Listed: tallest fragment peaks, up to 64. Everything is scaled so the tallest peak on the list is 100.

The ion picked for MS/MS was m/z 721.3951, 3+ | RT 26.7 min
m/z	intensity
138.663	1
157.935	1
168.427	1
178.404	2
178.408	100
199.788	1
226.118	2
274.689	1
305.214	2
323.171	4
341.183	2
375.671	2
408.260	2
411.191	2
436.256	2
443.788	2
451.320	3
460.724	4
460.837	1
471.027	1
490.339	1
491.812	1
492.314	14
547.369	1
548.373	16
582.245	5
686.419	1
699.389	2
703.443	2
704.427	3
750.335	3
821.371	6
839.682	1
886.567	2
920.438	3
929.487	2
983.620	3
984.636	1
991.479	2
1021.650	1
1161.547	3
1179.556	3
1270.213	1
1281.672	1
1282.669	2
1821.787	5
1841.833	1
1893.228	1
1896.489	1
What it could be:
#1 HGGVC[Carbamidomethyl]APAAVATSPPGAIPK[TMTpro], 90%
Elemental formula: C89[13C]7H157N25[15N]2O27S; Calculated monoisotopic mass: 2161.1638 Da; Mass error: -0.2 ppm; Backbone bonds with an ion: 9 of 19; Observed mass: 2161.163 Da; Stretches of unproven order: H1-A6, P7-A8, T12-S13, P15-I18
Peaks accounted for:
226.118,int. PGA
274.689,y2^2+
305.214,cleaved tag
323.171,int. PPGA
375.671,b8^2+
411.191,b9^2+
436.256,int. PPGAI
443.788,y6^2+
451.320,y1
460.724,b10^2+
492.314,y7^2+
548.373,y2
582.245,b6
750.335,b8
821.371,b9
886.567,y6
920.438,b10
983.620,y7
991.479,b11
1161.547,b13-18
1179.556,b13

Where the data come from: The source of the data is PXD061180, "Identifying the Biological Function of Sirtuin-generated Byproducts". The biological source of the sample is Homo sapiens. Experimental condition: strain: HCT116; material: cell lysate; extract: soluble fraction after 48-58 °C heat gradient; multiplexed treatments: water control, O-acetyl-ADP-ribose, ADP-ribose, nicotinamide, NAD, AMP (1 mM each). The proteins were cleaved with trypsin. Spectra were acquired by HCD fragmentation; the instrument was Orbitrap Fusion Lumos.